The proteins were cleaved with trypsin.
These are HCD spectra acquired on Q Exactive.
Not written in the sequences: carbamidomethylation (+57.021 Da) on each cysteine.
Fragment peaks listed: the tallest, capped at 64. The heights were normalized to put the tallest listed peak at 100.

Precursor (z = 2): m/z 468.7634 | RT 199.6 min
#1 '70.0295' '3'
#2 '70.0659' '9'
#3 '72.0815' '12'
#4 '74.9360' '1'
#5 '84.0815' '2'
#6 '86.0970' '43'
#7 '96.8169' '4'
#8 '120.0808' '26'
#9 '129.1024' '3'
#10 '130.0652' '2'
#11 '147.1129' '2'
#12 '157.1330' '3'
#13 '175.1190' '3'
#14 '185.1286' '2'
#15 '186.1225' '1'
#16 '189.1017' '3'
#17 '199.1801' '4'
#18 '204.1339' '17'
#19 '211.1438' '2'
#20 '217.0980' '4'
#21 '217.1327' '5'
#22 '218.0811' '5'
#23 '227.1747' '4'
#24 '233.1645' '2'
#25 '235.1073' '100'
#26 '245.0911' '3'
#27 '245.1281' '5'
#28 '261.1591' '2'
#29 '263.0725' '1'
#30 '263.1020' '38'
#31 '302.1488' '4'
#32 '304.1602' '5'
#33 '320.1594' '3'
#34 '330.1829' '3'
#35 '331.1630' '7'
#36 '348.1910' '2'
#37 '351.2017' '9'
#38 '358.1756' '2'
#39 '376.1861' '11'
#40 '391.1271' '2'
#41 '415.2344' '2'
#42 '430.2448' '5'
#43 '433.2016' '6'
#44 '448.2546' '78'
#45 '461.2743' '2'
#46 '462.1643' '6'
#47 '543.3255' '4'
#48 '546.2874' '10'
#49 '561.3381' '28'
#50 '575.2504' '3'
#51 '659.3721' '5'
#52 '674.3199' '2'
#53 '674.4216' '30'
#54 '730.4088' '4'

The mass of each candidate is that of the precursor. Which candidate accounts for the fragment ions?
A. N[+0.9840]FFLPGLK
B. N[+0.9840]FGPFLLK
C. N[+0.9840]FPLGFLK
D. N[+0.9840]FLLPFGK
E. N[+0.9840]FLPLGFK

D, i.e. N[+0.9840]FLLPFGK.

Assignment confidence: secure, 98%
Explained peaks:
235.1073 → a2+
448.2546 → y4+
86.0970 → imm. L/I
263.1020 → b2+
674.4216 → y6+
561.3381 → y5+
120.0808 → imm. F
204.1339 → y2+
376.1861 → b3+
70.0659 → imm. P
351.2017 → y3+
217.1327 → internal-PF-CO
245.1281 → internal-PF
430.2448 → y4-H2O+
227.1747 → internal-LL
199.1801 → internal-LL-CO
302.1488 → internal-PFG
245.0911 → b2-H2O+
129.1024 → y1-H2O+
358.1756 → b3-H2O+
211.1438 → internal-LP
147.1129 → y1+
261.1591 → internal-FL
348.1910 → a3+
84.0815 → imm. K-NH3
233.1645 → internal-FL-CO
415.2344 → internal-LPFG
186.1225 → y2-H2O+